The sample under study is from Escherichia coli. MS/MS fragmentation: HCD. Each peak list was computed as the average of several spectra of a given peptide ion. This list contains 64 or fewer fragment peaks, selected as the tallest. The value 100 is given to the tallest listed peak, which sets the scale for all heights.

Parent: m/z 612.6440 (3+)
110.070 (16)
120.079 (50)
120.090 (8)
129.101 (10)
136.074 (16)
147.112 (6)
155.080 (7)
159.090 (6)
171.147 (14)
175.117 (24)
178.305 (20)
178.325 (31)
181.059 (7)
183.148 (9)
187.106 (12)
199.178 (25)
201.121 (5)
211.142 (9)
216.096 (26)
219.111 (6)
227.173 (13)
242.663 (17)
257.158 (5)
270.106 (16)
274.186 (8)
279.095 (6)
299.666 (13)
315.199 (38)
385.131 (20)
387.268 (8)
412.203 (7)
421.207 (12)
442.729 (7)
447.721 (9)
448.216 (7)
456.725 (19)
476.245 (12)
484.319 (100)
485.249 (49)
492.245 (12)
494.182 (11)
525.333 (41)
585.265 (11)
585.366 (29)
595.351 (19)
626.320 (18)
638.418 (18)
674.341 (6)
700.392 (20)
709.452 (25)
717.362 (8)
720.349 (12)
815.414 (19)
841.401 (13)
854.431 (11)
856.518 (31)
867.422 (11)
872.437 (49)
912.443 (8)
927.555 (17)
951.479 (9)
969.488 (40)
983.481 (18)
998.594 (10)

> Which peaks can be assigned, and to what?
[(120.079, "Imm-F"), (136.074, "Imm-Y"), (155.080, "internal PG"), (175.117, "y1"), (183.148, "internal PI-28"), (199.178, "a2"), (201.121, "internal LS"), (211.142, "internal PI"), (216.096, "internal SQ"), (227.173, "b2"), (242.663, "y4(2+)"), (257.158, "y2-17"), (270.106, "internal PGD"), (274.186, "y2"), (279.095, "internal YD"), (385.131, "internal PGDD"), (387.268, "y3"), (476.245, "y9-18(2+)"), (484.319, "y4"), (485.249, "y9(2+)"), (492.245, "internal LSQY"), (494.182, "internal SQYD"), (585.366, "y5"), (700.392, "y6"), (720.349, "b6"), (815.414, "y7"), (854.431, "y8-18"), (867.422, "b7"), (872.437, "y8"), (951.479, "y9-18"), (969.488, "y9")]

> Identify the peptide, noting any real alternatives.
LLSQYDFPGDDTPIVR - confident, 99%

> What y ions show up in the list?
y1, y2, y3, y4, y5, y6, y7, y8 and y9.